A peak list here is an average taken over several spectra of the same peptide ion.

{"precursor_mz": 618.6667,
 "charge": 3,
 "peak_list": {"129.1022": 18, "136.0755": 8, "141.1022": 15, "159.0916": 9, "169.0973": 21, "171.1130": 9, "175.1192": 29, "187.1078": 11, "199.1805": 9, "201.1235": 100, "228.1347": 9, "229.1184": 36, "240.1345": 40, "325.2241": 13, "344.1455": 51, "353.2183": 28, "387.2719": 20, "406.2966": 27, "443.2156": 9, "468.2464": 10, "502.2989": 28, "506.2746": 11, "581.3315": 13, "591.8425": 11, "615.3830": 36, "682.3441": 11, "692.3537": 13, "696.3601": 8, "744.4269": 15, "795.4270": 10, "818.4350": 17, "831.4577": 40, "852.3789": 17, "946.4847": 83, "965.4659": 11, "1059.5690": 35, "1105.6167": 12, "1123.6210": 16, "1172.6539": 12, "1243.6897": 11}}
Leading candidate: DIDVPAALIDSEIDVLR, 99%
Modifications: none | Molecular formula: C81H136N20O29 | Theoretical neutral mass: 1852.9782 Da | Intensity explained: 73% | Backbone bonds with an ion: 13 of 16 | Protein's organism: Escherichia coli | Order taken from the database: D1-I2, P5-A6, V15-L16
Fragment ions: int. PA-CO at 141.1022, int. PA at 169.0973, y1 at 175.1192, a2 at 201.1235, b2 at 229.1184, int. PAA at 240.1345, b3 at 344.1455, int. PAAL at 353.2183, y3 at 387.2719, b4 at 443.2156, y4 at 502.2989, int. PAALID at 581.3315, y5 at 615.3830, b7 at 682.3441, y6 at 744.4269, b8 at 795.4270, y7 at 831.4577, y8 at 946.4847, y9 at 1059.5690, y10 at 1172.6539, y11 at 1243.6897

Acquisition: The material is from Escherichia coli. Peptide fragmentation: HCD.